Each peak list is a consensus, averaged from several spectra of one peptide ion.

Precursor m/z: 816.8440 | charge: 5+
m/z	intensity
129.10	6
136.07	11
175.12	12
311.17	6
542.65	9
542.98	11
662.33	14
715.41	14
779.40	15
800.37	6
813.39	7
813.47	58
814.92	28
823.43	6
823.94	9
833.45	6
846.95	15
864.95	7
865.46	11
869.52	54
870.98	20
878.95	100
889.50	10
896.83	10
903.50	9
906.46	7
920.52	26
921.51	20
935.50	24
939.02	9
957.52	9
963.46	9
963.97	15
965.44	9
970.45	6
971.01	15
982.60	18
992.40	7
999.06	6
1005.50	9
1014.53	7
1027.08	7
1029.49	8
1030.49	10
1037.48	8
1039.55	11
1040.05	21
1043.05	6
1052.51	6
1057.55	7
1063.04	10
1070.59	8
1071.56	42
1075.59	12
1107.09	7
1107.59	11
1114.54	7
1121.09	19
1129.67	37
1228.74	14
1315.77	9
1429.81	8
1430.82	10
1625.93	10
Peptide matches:
  NLIDRETGM[+15.9949]RLLEAQIASGGVVDPVNSVFLPKDVALAR	probable, 90%
PTMs: oxidation on M9 | Formula: C178H299N51O56S | Calculated monoisotopic mass: 4079.1837 Da | Explained intensity: 64% | Bond coverage: 18 of 37 | Protein match: Desmoplakin (DSP, P15924) | Location: 2114-2151 | Organism: Homo sapiens
Ions assigned:
* 175.12 = y1
* 869.52 = y8
* 982.60 = y9
* 1129.67 = y10
* 1228.74 = y11
* 1315.77 = y12
* 1429.81 = y13
* 715.41 = y13^2
* 1625.93 = y15
* 813.47 = y15^2
* 542.65 = y15^3
* 870.98 = y16^2
* 920.52 = y17^2
* 1027.08 = y20^2
* 1070.59 = y21^2
* 779.40 = b13^2
* 814.92 = b14^2
* 878.95 = b15^2
* 935.50 = b16^2
* 971.01 = b17^2
* 1014.53 = b18^2
* 1043.05 = b19^2
* 1071.56 = b20^2
* 1121.09 = b21^2
* 1063.04 = b20-NH3^2
* 311.17 = int PVN
* 542.98 = y15^3+i
* 1430.82 = y13+i

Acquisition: This one is from Homo sapiens. The experiment used HCD for fragmentation.